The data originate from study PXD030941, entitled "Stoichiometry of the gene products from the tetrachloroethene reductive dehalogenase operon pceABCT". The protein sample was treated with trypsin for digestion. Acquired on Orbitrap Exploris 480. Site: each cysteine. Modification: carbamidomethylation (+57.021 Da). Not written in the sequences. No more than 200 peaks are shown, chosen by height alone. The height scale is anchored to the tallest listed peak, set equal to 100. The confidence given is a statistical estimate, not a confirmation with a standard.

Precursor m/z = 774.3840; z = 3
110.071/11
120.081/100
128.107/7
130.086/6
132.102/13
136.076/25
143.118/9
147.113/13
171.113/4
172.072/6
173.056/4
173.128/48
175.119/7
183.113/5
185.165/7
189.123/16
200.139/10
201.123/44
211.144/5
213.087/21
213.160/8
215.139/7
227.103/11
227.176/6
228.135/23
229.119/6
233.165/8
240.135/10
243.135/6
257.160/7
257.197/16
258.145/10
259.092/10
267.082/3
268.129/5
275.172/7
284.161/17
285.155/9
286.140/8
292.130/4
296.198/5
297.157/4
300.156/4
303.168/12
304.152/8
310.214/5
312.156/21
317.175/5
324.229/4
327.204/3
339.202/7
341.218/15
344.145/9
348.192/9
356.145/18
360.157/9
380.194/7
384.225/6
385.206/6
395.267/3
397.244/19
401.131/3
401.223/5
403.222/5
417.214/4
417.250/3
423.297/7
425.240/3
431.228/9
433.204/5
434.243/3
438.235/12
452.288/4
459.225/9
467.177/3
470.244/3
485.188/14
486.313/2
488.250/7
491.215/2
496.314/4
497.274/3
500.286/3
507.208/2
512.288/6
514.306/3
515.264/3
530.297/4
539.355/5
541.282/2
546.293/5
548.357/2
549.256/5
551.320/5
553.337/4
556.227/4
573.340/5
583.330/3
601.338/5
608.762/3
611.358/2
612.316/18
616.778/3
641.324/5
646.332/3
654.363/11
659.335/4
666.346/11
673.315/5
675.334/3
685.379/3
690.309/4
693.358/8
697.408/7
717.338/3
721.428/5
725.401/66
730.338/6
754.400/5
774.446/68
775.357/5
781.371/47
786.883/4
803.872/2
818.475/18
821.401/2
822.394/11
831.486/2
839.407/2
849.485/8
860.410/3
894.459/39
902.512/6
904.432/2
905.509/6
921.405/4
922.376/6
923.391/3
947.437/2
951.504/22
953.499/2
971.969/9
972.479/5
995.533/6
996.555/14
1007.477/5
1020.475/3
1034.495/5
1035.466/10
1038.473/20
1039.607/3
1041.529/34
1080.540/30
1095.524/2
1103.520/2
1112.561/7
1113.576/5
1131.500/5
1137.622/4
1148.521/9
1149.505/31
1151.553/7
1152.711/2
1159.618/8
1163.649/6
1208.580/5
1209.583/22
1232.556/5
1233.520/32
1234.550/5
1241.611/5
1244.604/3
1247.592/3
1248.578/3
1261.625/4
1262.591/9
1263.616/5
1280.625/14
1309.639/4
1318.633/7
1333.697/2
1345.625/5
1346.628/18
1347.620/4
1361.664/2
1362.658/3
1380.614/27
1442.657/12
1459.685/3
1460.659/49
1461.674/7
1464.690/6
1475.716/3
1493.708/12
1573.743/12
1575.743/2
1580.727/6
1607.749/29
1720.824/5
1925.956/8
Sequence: LPLVCAAPEEEAFLDDLYQK - confident
Calculated mass: 2320.1297 Da | Error: +0.2 ppm | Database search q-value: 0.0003 | Precursor neutral mass: 2320.130 Da
What each peak is: Imm-F 120.08, b7 725.40, y6 781.37, y7 894.46, y8 1041.53, b10 1080.54, Imm-Y 136.08, b11 1209.58, b9 951.50, int. PEE 356.15, int. PLVCAA 612.32, int. PEEE 485.19, b12 1280.63, y1 147.11, y3 438.24, b6 654.36, y5 666.35, int. AAP 240.14, y2-NH3 258.15, int. LDD 344.15, y9 1112.56, a7 697.41, y2 275.17, y2-H2O 257.16, b4 423.30, y1-NH3 130.09, y10 1241.61, int. PLV 310.21, y4 551.32, b2 211.14, y15-H2O 1720.82, int. PEEEA 556.23, b3 324.23, b5 583.33, int. PLVC 470.24, int. DDLY 507.21, int. FLDD 491.22, y9-NH3 1095.52, int. PLVCA 541.28